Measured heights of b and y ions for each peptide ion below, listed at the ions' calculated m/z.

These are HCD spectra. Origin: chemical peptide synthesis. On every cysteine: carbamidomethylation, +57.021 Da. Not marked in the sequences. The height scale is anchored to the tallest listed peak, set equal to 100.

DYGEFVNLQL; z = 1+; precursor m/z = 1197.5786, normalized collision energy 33
132.102	1	y1
260.160	41	y2
279.098	53	b2
336.119	50	b3
373.245	10	y3
465.162	100	b4
487.287	4	y4
612.230	72	b5
711.298	43	b6
825.341	12	b7
938.425	26	b8

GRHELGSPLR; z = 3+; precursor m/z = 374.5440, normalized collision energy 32
175.119	100	y1
176.098	12	b3^2+
193.132	14	y3^2+
214.130	18	b2
240.619	26	b4^2+
288.203	9	y2
297.161	10	b5^2+
325.672	7	b6^2+
351.189	48	b3
369.188	5	b7^2+
385.256	39	y3
472.288	14	y4
480.231	44	b4
529.309	61	y5
593.315	2	b5
642.393	10	y6
650.337	5	b6
737.369	2	b7

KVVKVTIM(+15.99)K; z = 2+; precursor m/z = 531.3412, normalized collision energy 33
147.113	34	y1
228.171	42	b2
294.148	57	y2
327.239	32	b3
368.225	9	y6^2+
384.771	2	b7^2+
407.232	14	y3
417.760	19	y7^2+
455.334	11	b4
458.288	4	b8^2+
467.294	19	y8^2+
508.280	41	y4
554.402	14	b5
607.348	48	y5
655.450	10	b6
735.443	58	y6
768.534	24	b7
834.512	100	y7
915.570	10	b8
933.580	39	y8

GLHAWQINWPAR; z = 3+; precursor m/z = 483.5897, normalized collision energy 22
172.108	11	y3^2+
175.119	5	y1
246.156	4	y2
265.148	8	y4^2+
283.148	3	b5^2+
308.172	4	b3
322.169	9	y5^2+
343.209	100	y3
347.177	22	b6^2+
378.711	4	y6^2+
379.209	7	b4
403.719	14	b7^2+
460.741	12	b8^2+
529.288	63	y4
553.780	12	b9^2+
565.288	8	b5
643.331	91	y5
693.347	62	b6
756.415	16	y6
806.431	21	b7
920.474	31	b8
1106.553	3	b9

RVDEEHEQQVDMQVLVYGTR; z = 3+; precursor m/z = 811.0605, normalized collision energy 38
175.119	68	y1
333.188	15	y3
371.204	34	b3
383.678	76	b6^2+
448.199	68	b7^2+
496.251	46	y4
500.246	44	b4
512.228	81	b8^2+
576.257	97	b9^2+
595.320	36	y5
625.792	29	b10^2+
629.289	100	b5
683.305	87	b11^2+
708.404	58	y6
766.348	71	b6
807.472	52	y7
895.390	51	b7
935.531	41	y8
1066.571	59	y9
1181.598	61	y10
1280.667	36	y11

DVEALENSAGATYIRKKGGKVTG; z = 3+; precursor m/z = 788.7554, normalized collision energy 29
215.103	57	b2
344.145	53	b3
415.182	59	b4
528.266	13	b5
718.423	30	y14^2+
753.941	15	y15^2+
797.457	28	y16^2+
854.479	77	y17^2+
919.000	100	y18^2+
975.542	59	y19^2+
1011.061	55	y20^2+
1075.582	35	y21^2+

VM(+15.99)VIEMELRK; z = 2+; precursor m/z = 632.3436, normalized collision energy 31
147.113	26	y1
247.111	73	b2
346.180	24	b3
416.298	10	y3
509.292	7	y8^2+
582.809	11	y9^2+
676.381	15	y5
805.424	68	y6
918.508	82	y7
961.473	9	b8
1017.576	100	y8

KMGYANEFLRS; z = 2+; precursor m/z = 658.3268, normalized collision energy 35
260.143	9	b2
262.151	6	y2
317.164	3	b3
375.235	5	y3
480.228	2	b4
522.303	12	y4
605.805	1	b10^2+
651.346	6	y5
765.389	19	y6
794.350	3	b7
836.426	31	y7
941.419	2	b8
999.489	12	y8
1056.511	100	y9
1187.551	65	y10

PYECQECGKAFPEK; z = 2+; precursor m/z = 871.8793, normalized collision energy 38
147.113	26	y1
261.123	47	b2
276.155	22	y2
373.208	100	y3
390.166	36	b3
520.277	19	y4
550.197	6	b4
591.314	12	y5
719.409	8	y6
776.430	9	y7
807.298	6	b6
936.461	17	y8
1065.503	7	y9
1152.445	10	b9
1223.482	6	b10